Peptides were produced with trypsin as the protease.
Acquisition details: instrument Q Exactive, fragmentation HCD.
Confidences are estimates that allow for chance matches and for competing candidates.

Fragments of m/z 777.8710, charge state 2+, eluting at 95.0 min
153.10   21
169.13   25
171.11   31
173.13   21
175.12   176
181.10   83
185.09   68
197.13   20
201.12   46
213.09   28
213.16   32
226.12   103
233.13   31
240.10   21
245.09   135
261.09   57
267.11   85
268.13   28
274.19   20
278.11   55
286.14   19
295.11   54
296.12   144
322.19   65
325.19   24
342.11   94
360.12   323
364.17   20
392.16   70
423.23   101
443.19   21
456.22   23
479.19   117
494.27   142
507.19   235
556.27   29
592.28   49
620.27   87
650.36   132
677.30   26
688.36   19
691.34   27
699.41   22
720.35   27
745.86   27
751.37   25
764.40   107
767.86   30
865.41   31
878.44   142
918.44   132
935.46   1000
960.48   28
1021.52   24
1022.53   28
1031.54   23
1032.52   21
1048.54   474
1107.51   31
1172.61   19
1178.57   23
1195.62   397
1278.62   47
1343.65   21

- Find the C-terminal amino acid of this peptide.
  Arginine [R].

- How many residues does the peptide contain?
  14 residues in total.

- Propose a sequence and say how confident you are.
  DPM[Oxidation]FLGNNGVATFR
Reliability: 99%

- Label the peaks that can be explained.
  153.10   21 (?)
169.13   25 (?)
171.11   31 (int(LG))
173.13   21 (?)
175.12   176 (y1)
181.10   83 (?)
185.09   68 (a2)
197.13   20 (?)
201.12   46 (?)
213.09   28 (b2)
213.16   32 (?)
226.12   103 (?)
233.13   31 (?)
240.10   21 (?)
245.09   135 (int(PM[Oxidation]))
261.09   57 (?)
267.11   85 (int(M[Oxidation]F-28))
268.13   28 (?)
274.19   20 (?)
278.11   55 (?)
286.14   19 (?)
295.11   54 (int(M[Oxidation]F))
296.12   144 (b3-64)
322.19   65 (y2)
325.19   24 (?)
342.11   94 (b3-18)
360.12   323 (b3)
364.17   20 (?)
392.16   70 (int(PM[Oxidation]F))
423.23   101 (y3)
443.19   21 (b4-64)
456.22   23 (?)
479.19   117 (a4)
494.27   142 (y4)
507.19   235 (b4)
556.27   29 (b5-64)
592.28   49 (a5)
620.27   87 (b5)
650.36   132 (y6)
677.30   26 (?)
688.36   19 (y13-64^2+)
691.34   27 (?)
699.41   22 (?)
720.35   27 (y13^2+)
745.86   27 (?)
751.37   25 (?)
764.40   107 (y7)
767.86   30 (?)
865.41   31 (?)
878.44   142 (y8)
918.44   132 (y9-17)
935.46   1000 (y9)
960.48   28 (?)
1021.52   24 (?)
1022.53   28 (?)
1031.54   23 (?)
1032.52   21 (?)
1048.54   474 (y10)
1107.51   31 (?)
1172.61   19 (?)
1178.57   23 (?)
1195.62   397 (y11)
1278.62   47 (?)
1343.65   21 (?)

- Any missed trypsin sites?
  There are none.

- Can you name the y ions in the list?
  y1, y2, y3, y4, y6, y7, y8, y9, y10, y11 and y13.

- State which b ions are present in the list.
  b2, b3, b4 and b5.